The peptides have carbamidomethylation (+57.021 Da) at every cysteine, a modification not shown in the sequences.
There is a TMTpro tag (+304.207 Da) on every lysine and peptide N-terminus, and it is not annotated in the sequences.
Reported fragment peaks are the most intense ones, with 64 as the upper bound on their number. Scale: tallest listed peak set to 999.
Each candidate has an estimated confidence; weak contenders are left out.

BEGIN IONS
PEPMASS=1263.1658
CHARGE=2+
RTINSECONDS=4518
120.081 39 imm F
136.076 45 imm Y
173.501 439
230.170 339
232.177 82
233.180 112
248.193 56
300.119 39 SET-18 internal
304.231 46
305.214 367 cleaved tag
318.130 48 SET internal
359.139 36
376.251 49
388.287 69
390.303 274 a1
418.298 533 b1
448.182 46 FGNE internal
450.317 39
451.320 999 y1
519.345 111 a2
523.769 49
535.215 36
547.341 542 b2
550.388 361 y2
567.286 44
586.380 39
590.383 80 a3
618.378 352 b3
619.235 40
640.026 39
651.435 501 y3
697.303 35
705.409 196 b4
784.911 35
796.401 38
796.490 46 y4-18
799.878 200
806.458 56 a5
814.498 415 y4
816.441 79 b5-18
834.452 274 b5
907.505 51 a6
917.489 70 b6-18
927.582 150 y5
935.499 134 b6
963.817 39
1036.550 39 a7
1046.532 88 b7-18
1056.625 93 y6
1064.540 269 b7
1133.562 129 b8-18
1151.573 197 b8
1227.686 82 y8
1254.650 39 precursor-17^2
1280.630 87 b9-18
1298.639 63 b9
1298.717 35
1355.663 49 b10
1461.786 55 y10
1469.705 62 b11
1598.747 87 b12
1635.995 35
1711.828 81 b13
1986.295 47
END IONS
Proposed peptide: LEASETESFGNEIYTVK - confident
Modifications: only the fixed ones | Matched intensity: 79% | Bond coverage: 16 of 16 | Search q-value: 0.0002 | Protein match: mRNA cap guanine-N(7) methyltransferase (Rnmt, Q5U2U7) | Residues: 313-329 | Species: Rattus norvegicus | Measured neutral mass: 2524.317 Da | Stretches of unproven order: none

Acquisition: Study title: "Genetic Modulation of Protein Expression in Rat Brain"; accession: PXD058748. The analysed material came from Rattus norvegicus. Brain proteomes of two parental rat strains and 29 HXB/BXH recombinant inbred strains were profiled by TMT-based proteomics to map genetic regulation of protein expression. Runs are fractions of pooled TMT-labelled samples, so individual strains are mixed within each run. The sample: material: whole brain. Proteins were digested with trypsin. Which instrument and fragmentation? Orbitrap Fusion and HCD.